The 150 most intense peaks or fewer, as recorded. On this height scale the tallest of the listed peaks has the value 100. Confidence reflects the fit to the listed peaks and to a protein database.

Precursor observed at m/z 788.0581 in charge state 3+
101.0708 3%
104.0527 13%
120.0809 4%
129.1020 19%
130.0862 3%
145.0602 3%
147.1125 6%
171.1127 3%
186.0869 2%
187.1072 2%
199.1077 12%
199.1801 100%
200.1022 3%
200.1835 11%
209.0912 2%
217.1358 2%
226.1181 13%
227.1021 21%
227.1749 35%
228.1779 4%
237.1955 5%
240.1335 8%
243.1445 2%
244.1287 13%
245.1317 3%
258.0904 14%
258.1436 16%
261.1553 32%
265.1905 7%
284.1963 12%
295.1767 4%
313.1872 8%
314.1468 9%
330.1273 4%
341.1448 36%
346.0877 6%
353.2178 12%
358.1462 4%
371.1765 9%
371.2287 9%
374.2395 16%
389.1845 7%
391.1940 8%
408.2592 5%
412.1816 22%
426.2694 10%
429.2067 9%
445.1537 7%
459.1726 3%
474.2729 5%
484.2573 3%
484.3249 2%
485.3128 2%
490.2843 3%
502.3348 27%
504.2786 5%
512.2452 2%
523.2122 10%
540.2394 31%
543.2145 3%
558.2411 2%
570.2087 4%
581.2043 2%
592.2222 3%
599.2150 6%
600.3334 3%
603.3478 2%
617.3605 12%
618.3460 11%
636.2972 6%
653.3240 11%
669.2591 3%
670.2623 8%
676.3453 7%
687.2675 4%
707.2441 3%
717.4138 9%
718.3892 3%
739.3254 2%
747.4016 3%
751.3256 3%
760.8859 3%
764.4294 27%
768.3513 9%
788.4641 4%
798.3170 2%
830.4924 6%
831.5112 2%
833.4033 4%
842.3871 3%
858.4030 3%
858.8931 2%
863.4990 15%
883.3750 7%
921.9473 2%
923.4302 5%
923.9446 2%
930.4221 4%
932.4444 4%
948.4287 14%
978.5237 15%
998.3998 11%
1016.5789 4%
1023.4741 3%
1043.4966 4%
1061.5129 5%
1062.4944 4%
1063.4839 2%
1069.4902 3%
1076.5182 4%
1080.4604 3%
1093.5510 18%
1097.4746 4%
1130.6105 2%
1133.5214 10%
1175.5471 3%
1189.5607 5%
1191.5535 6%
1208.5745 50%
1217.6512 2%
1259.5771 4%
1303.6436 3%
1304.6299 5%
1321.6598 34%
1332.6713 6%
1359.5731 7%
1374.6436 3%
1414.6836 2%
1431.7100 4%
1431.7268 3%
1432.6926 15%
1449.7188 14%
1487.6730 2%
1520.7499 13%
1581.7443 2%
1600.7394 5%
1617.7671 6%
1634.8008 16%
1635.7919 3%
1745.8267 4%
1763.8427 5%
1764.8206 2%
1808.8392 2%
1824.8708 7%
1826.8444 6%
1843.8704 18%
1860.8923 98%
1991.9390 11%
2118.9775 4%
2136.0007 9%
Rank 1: LLGSMPENAQIDDDVFDKINK (0.99)
Modifications: none; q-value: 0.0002; Neutral mass: 2361.152 Da
Ions assigned: 101.0708 (imm(Q)), 104.0527 (imm(M)), 120.0809 (imm(F)), 129.1020 (y1-H2O), 130.0862 (y1-NH3), 145.0602 (int(GS)), 147.1125 (y1), 171.1127 (int(LG)), 186.0869 (int(NA)), 199.1077 (int(PE-CO)), 199.1801 (a2), 200.1022 (int(AQ)), 200.1835 (a2 M+1), 209.0912 (int(PE-H2O)), 227.1021 (int(PE)), 227.1749 (b2), 228.1779 (b2 M+1), 240.1335 (int(LGS-H2O)), 243.1445 (y2-H2O), 244.1287 (y2-NH3), 245.1317 (y2-NH3 M+1), 258.1436 (int(LGS)), 261.1553 (y2), 284.1963 (b3), 313.1872 (int(AQI)), 314.1468 (int(NAQ)), 330.1273 (int(DDV)), 341.1448 (int(PEN)), 346.0877 (int(DDD)), 353.2178 (b4-H2O), 371.2287 (b4), 374.2395 (y3), 389.1845 (int(LGSM)), 391.1940 (int(FDK)), 412.1816 (int(PENA)), 445.1537 (int(DDDV)), 459.1726 (int(IDDD)), 484.2573 (b5-H2O), 484.3249 (y4-H2O), 485.3128 (y4-NH3), 502.3348 (y4), 504.2786 (int(FDKI)), 540.2394 (int(PENAQ)), 600.3334 (y5-NH3), 617.3605 (y5), 653.3240 (int(PENAQI)), 747.4016 (y6-NH3), 760.8859 (y13++), 764.4294 (y6), 863.4990 (y7), 921.9473 (y16-H2O++), 978.5237 (y8), 1076.5182 (y9-NH3), 1093.5510 (y9), 1191.5535 (y10-NH3), 1208.5745 (y10), 1303.6436 (y11-H2O), 1304.6299 (y11-NH3), 1321.6598 (y11), 1431.7100 (y12-H2O), 1432.6926 (y12-NH3), 1449.7188 (y12), 1520.7499 (y13), 1617.7671 (y14-NH3), 1634.8008 (y14), 1635.7919 (y14 M+1), 1763.8427 (y15), 1843.8704 (y16-NH3), 1860.8923 (y16), 1991.9390 (y17), 2118.9775 (y19-NH3), 2136.0007 (y19)

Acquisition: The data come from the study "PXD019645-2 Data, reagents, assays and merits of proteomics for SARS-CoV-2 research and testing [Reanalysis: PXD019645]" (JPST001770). Digestion of the proteins employed trypsin. Data were collected on Orbitrap Fusion Lumos.